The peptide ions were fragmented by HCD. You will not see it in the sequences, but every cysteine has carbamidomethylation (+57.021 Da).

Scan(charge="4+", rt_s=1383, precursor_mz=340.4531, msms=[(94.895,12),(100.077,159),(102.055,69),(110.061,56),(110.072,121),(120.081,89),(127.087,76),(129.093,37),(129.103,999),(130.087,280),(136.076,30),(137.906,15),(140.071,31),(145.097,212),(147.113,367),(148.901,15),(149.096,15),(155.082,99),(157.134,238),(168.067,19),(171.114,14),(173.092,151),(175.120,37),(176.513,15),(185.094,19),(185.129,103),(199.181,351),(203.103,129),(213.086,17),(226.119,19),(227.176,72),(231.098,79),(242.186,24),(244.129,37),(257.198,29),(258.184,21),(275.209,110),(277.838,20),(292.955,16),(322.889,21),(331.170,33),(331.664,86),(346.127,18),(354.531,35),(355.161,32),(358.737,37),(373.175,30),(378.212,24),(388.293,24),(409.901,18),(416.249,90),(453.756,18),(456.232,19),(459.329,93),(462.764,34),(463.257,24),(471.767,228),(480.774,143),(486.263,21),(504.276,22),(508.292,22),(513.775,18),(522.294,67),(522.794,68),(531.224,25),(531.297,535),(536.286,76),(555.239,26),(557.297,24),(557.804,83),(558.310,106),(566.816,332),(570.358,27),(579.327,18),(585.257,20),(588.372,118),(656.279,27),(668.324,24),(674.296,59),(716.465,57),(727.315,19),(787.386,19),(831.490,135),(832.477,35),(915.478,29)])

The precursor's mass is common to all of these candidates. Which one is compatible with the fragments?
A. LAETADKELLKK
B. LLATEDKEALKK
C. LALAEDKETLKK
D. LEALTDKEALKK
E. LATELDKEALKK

The answer is B, LLATEDKEALKK. The matched b and y ions number 5 for A, 17 for B, 7 for C, 11 for D and 12 for E.

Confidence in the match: very high, 99%
Labelled peaks:
ion	m/z
E immonium	102.055
y1-H2O+	129.103
y1-NH3+	130.087
internal AT-CO	145.097
y1+	147.113
internal AT-H2O	155.082
internal LA-CO	157.134
internal AT	173.092
internal LA	185.129
a2+	199.181
internal TE-CO	203.103
internal TE-H2O	213.086
b2+	227.176
internal TE	231.098
internal LK	242.186
internal DK	244.129
y2-H2O+	257.198
y2-NH3+	258.184
y2+	275.209
y7+++	277.838
internal TED	346.127
y9+++	354.531
internal EDK-H2O	355.161
y6++	358.737
internal EDK	373.175
y10+++	378.212
y3+	388.293
y7++	416.249
y4+	459.329
y8-H2O++	471.767
y8++	480.774
b9++	486.263
y9-H2O++	522.294
y9-H2O++ iso1	522.794
y9++	531.297
y10-H2O++	557.804
y10-H2O++ iso1	558.310
y10++	566.816
y5-H2O+	570.358
y5+	588.372
y6+	716.465
y7+	831.490